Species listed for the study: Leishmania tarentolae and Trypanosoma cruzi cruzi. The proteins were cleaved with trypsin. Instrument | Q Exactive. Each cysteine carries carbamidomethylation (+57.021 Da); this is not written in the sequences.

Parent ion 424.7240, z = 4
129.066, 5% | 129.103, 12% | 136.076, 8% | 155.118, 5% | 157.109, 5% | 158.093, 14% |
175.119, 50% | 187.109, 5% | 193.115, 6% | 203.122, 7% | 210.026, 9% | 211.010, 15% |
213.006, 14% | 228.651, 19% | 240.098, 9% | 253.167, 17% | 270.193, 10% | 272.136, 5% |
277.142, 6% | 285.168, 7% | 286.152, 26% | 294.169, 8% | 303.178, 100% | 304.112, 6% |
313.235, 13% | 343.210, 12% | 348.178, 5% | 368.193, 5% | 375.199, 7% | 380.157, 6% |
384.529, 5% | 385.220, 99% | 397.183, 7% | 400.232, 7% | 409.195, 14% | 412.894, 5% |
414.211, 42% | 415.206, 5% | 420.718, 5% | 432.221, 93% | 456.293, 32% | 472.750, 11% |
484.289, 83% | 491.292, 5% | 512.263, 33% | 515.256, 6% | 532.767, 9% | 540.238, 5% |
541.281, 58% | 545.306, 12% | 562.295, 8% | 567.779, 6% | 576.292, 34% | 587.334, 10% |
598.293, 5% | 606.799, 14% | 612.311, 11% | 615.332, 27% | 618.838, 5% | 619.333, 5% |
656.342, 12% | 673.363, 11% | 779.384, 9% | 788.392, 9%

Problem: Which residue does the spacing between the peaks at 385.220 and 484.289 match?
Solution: The step is 99.069; valine (V) has residue mass 99.068 and matches it.

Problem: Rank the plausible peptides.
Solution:
* LRDVMHRDQIEQR (99%)

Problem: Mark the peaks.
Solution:
y1: 175.119
y2: 303.178
y3: 432.221
y4: 545.306
y5: 673.363
y6: 788.392
y7++: 472.750
y8++: 541.281
y9++: 606.799
b2: 270.193
b3: 385.220
b3++: 193.115
b4: 484.289
b5: 615.332
b8++: 512.263
b9++: 576.292
b9+++: 384.529
y1-H2O: 157.109
y1-NH3: 158.093
y2-H2O: 285.168
y2-NH3: 286.152
y3-H2O: 414.211
y8-NH3++: 532.767
b2-NH3: 253.167
b3-NH3: 368.193
b9-NH3++: 567.779
a4: 456.293
a5: 587.334
int RD: 272.136
int HR: 294.169
int HRD: 409.195
int MHRD: 540.238

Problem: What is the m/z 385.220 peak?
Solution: The ion b3 gives the peak at m/z 385.220; it corresponds to the first 3 residues (LRD), charge 1+.

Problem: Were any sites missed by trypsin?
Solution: 2 altogether: after R2 and R7.

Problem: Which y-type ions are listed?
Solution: y1, y2, y3, y4, y5, y6, y7, y8 and y9.

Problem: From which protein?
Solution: Ribosomal protein L30 ferredoxin-like fold domain-containing protein (LtaPh_0408300, A0A640K8G1, Leishmania tarentolae), residues 254 to 266.